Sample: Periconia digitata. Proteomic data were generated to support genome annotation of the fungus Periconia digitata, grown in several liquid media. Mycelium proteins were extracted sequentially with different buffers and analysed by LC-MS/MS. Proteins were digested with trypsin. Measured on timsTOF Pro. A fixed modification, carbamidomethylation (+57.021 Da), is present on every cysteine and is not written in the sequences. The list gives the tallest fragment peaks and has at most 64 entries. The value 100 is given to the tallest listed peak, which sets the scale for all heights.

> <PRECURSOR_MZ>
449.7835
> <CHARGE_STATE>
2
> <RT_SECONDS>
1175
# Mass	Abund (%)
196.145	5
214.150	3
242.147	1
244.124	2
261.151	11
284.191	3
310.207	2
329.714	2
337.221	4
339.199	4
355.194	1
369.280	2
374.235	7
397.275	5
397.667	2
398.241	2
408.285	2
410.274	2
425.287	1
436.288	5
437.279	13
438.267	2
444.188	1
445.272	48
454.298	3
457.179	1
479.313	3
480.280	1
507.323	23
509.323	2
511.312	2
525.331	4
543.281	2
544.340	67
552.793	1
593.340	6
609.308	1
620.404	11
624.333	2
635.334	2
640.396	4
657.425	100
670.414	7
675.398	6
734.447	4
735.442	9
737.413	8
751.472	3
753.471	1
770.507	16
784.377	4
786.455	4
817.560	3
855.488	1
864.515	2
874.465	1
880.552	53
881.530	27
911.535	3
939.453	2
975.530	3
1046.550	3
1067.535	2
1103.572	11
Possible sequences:
1. QIIVAINK | confident
Chemical formula: C41H75N11O11
Error: -13.7 ppm
Explained intensity: 59%
Observed mass: 897.552 Da
Residues the ladder does not order: N7-K8
Fragment annotation: 214.150 is a2; 242.147 is b2; 244.124 is y2-NH3; 261.151 is y2; 337.221 is b3-H2O; 374.235 is y3; 397.275 is int IIVA; 436.288 is b4-H2O; 445.272 is y4; 454.298 is b4; 507.323 is b5-H2O; 525.331 is b5; 544.340 is y5; 620.404 is b6-H2O; 640.396 is y6-NH3; 657.425 is y6; 734.447 is b7-H2O; 753.471 is y7-NH3; 770.507 is y7
Likely also present: ELGATHLINYSK/3 at m/z 449.24, with 624.333 is y5; 737.413 is y6; 874.465 is y7; 1046.550 is y9; 1103.572 is y10